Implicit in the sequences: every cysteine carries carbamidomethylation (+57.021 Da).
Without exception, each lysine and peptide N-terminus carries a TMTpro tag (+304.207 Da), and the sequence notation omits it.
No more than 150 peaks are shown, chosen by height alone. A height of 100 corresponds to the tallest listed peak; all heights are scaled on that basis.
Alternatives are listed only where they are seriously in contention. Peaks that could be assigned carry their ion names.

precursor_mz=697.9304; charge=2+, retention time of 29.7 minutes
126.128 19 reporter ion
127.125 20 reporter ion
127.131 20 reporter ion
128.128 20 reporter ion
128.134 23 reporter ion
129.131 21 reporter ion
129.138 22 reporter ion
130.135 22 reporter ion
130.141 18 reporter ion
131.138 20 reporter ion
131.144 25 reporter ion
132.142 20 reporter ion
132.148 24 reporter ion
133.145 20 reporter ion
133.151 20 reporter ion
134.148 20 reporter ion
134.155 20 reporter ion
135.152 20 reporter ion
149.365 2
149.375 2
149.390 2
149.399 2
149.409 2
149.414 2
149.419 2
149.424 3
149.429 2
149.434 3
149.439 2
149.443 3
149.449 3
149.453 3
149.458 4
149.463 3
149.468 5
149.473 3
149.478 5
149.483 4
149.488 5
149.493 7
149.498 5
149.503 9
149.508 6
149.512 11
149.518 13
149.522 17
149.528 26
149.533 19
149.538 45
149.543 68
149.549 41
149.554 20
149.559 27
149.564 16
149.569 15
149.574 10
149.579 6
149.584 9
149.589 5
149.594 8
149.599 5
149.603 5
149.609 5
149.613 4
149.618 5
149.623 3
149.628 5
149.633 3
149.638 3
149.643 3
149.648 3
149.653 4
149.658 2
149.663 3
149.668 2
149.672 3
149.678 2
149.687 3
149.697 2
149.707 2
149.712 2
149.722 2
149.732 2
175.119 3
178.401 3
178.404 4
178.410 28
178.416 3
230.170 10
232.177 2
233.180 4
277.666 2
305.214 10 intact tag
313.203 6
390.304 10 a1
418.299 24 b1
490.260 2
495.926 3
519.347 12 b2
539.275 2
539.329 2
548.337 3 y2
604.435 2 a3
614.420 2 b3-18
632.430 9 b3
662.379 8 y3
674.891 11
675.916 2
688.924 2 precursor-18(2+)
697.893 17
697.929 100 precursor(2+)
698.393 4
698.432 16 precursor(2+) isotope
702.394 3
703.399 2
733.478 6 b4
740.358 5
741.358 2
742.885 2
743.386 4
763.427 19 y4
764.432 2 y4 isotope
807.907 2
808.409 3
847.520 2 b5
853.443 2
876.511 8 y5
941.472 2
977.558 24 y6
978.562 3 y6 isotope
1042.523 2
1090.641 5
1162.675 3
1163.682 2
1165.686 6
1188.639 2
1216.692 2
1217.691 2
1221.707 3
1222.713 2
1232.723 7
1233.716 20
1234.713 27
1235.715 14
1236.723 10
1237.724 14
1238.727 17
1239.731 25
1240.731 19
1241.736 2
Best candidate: ITITND[-18.0106]K
Confidence: 30%
Alternatives: ITLTND[-18.0106]K, probability 10%; other, probability 60%

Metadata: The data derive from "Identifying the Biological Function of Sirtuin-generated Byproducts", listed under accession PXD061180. Source organism: Homo sapiens. Recorded for this sample: strain: HCT116; material: cell lysate; extract: soluble fraction after 48-58 °C heat gradient; multiplexed treatments: water control, O-acetyl-ADP-ribose, ADP-ribose, nicotinamide, NAD, AMP (1 mM each). Cleaved with trypsin. MS instrument: Orbitrap Fusion Lumos | fragmentation: HCD.